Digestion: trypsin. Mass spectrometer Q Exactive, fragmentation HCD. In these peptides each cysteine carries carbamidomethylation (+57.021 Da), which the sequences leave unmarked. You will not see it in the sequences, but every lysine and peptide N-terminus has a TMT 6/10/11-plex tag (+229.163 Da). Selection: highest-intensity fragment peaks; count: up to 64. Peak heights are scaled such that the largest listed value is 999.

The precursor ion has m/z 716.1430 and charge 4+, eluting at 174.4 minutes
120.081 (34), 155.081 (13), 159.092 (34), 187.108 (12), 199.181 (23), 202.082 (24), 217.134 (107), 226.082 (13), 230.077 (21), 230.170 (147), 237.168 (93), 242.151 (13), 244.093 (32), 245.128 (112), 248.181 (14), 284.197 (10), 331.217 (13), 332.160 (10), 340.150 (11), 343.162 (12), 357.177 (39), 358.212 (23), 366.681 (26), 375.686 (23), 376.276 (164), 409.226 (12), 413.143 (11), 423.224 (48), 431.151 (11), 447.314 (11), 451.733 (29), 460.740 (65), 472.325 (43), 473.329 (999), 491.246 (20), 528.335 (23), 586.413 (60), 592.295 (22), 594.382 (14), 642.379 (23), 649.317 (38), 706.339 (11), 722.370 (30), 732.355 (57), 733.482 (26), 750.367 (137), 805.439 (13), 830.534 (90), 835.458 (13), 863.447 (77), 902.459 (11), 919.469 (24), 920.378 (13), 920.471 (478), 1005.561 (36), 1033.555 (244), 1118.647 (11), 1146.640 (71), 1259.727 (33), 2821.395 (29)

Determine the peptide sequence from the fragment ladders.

The precursor m/z of 716.1430 at charge 4+ translates to a neutral mass of 2860.543 Da.

The y-ion series, read from the C-terminus, with a start of 19.018 (water plus a proton):
y1 376.276: +357.258 = K(+229.16)
y2 473.329: +97.053 = P
y3 586.413: +113.084 = L/I
y4 733.482: +147.069 = F
y5 830.534: +97.052 = P
Between the last y ion and the whole peptide (MH+): 2031.02 = residues left unassigned

b series, N-terminal end first, starting from the mass of a proton (1.007):
b1 331.217: +330.210 = T with the terminal +229.16
b2 491.246: +160.029 = C(+57.02)
b3 592.295: +101.049 = T
b4 649.317: +57.022 = G
b5 750.367: +101.050 = T
b6 863.447: +113.080 = L/I
b7 920.471: +57.024 = G
b8 1033.555: +113.084 = L/I
b9 1146.640: +113.085 = L/I
b10 1259.727: +113.087 = L/I

b 1259.727 plus y 830.534 differs from the neutral mass plus two protons by 772.30 = residues left unassigned

Together the steps give TCTGTLGLLL<772.30>PFLPK, with each open stretch written as its mass. Leu and Ile weigh the same, so both are written L.

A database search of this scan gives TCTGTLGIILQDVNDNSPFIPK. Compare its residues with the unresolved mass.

772.30 = QDVNDNS (calculated 772.299)
The whole peptide comes to 2860.541 Da, against 2860.543 measured.

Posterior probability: 0.99
Fragment annotation: 120.08 is immonium F, 202.08 is int(NS), 217.13 is int(PF-CO), 230.08 is int(ND), 230.17 is tag ion, 237.17 is y2²⁺, 242.15 is int(LQ), 244.09 is int(QD), 245.13 is int(PF), 284.20 is int(LGI), 331.22 is b1, 332.16 is int(SPF), 343.16 is int(QDV), 357.18 is int(LQD), 358.21 is int(PFI), 376.28 is y1, 431.15 is int(NDNS), 473.33 is y2, 491.25 is b2, 586.41 is y3, 592.30 is b3, 649.32 is b4, 722.37 is a5, 732.36 is b5-H2O, 733.48 is y4, 750.37 is b5, 830.53 is y5, 835.46 is a6, 863.45 is b6, 902.46 is b7-H2O, 920.47 is b7, 1005.56 is a8, 1033.56 is b8, 1118.65 is a9, 1146.64 is b9, 1259.73 is b10